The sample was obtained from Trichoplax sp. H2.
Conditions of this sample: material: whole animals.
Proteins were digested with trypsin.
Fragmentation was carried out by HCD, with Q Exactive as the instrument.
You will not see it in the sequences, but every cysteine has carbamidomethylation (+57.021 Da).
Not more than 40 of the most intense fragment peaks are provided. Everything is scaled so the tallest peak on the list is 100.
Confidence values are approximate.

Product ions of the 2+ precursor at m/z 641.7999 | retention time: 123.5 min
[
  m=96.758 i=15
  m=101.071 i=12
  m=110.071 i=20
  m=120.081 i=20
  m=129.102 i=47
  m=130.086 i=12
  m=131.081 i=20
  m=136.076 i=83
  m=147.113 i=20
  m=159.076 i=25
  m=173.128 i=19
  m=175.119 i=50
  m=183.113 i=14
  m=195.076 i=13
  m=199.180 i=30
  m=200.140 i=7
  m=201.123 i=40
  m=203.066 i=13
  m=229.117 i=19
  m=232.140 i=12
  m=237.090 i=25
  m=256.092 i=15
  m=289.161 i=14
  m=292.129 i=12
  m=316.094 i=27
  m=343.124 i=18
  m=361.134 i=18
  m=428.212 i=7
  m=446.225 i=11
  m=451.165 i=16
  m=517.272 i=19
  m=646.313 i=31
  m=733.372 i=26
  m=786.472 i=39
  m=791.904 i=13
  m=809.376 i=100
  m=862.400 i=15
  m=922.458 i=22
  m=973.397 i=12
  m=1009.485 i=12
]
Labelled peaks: y1 +R (175.119); y4 +NLD (517.272); y5 +E (646.313); y6 +Y (809.376); y7 +L (922.458); y8 +S (1009.485); b2 +AS (159.076); b4 +DS (361.134); b3-H2O (256.092); b4-H2O (343.124); a2 (131.081); int SL-CO (173.128); int SL-H2O (183.113); int SL (201.123); int SD (203.066); int LD (229.117); Y immonium (136.076)
Peptide: ASDSLYENLDR - 99%
Calculated mass: 1281.5837 Da | Precursor mass error: +1.2 ppm | Backbone bonds with an ion: 7 of 10 | Order not fixed by the main ion series: A1-S2, N8-D10